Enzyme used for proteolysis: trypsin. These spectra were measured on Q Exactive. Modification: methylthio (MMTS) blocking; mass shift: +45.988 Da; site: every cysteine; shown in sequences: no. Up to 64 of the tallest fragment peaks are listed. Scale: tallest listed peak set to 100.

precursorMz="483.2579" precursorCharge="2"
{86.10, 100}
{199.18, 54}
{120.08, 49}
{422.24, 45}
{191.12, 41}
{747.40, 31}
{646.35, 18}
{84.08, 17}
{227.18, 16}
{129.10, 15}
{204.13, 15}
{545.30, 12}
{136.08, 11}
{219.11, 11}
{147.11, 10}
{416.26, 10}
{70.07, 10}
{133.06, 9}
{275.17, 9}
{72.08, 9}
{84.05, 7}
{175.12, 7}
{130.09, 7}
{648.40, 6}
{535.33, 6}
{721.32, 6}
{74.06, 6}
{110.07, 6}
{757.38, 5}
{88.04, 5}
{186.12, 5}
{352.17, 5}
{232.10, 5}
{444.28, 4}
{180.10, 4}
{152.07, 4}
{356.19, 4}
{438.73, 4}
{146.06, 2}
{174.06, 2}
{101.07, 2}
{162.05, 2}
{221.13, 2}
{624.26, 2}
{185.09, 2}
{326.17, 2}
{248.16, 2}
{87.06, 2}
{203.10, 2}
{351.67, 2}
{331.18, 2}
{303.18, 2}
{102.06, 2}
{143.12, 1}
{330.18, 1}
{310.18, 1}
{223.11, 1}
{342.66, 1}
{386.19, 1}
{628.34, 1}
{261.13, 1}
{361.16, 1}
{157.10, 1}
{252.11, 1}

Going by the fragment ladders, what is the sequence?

The precursor, m/z 483.2579 with charge state 2+, has neutral mass 964.501 Da.

y ions, from the C-terminus, starting at water plus a proton (19.018):
y1 175.12: +156.10 = R
y2 303.18: +128.06 = Q
y3 416.26: +113.08 = L/I
y4 545.30: +129.04 = E
y5 646.35: +101.05 = T
y6 747.40: +101.05 = T
Delta (MH+ - last y): 218.11 = perhaps A + F (order unknown)

Putting the steps together: <gap 218.11>TTELQR. This is not a full sequence. L stands for leucine or isoleucine, which have the same mass.

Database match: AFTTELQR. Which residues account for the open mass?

AF accounts for the 218.11 gap (calc. 218.106).
Calculated mass 964.498 Da; observed 964.501 Da.

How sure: 0.99
Fragment ions:
175.12 y1 +R
303.18 y2 +Q
416.26 y3 +L
545.30 y4 +E
646.35 y5 +T
747.40 y6 +T
219.11 b2 +AF
628.34 y5-H2O
438.73 y7-H2O(2+)
191.12 a2
185.09 int. TT-H2O
203.10 int. TT
74.06 imm T
84.05 imm E-H2O
86.10 imm L/I
101.07 imm Q
102.06 imm E
120.08 imm F